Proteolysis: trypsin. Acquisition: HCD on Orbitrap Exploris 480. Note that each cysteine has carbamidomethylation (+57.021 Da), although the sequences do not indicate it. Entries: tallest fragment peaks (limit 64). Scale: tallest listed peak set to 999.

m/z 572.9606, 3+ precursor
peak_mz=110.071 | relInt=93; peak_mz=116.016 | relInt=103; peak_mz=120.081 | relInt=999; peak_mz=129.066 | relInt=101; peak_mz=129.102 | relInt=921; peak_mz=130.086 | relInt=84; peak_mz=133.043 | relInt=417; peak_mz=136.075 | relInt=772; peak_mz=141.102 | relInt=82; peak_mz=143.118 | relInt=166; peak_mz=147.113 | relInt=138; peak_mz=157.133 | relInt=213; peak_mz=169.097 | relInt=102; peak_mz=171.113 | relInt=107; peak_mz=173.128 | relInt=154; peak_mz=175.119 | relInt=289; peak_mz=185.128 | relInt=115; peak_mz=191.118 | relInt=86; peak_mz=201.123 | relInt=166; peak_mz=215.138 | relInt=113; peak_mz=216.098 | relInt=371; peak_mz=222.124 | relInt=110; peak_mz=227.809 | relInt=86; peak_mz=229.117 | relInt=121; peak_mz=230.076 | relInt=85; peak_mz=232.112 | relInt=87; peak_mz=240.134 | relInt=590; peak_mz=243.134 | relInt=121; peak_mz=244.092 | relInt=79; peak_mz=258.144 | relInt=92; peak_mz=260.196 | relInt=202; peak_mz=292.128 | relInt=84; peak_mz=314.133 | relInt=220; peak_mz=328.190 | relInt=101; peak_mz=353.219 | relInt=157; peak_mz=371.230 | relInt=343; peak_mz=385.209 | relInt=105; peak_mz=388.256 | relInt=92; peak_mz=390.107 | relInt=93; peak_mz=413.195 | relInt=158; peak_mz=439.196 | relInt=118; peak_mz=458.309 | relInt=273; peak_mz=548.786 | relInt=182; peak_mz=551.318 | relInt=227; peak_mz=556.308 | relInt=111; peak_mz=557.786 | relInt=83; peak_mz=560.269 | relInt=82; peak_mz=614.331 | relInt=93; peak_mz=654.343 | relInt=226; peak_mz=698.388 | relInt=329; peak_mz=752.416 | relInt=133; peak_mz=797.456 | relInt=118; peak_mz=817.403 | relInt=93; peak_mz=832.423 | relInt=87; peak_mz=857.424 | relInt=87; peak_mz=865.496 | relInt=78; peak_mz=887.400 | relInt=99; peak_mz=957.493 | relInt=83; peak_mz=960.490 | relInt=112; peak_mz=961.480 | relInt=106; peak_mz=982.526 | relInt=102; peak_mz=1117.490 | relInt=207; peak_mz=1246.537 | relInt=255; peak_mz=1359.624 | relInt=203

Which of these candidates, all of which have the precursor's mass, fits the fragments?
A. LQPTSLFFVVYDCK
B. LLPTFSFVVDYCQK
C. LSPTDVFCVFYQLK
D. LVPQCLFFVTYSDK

The peptide is LSPTDVFCVFYQLK (C).

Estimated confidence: 0.99
Fragment matches:
m/z 120.08: imm(F)
m/z 129.10: y1-18
m/z 136.08: imm(Y)
m/z 133.04: imm(C(cam))
m/z 371.23: y3-17
m/z 698.39: y5
m/z 551.32: y4
m/z 314.13: int. PTD
m/z 260.20: y2
m/z 201.12: b2
m/z 173.13: a2
m/z 147.11: y1
m/z 439.20: int. FYQ
m/z 797.46: y6
m/z 388.26: y3
m/z 130.09: y1-17
m/z 957.49: y7
m/z 560.27: int. PTDVF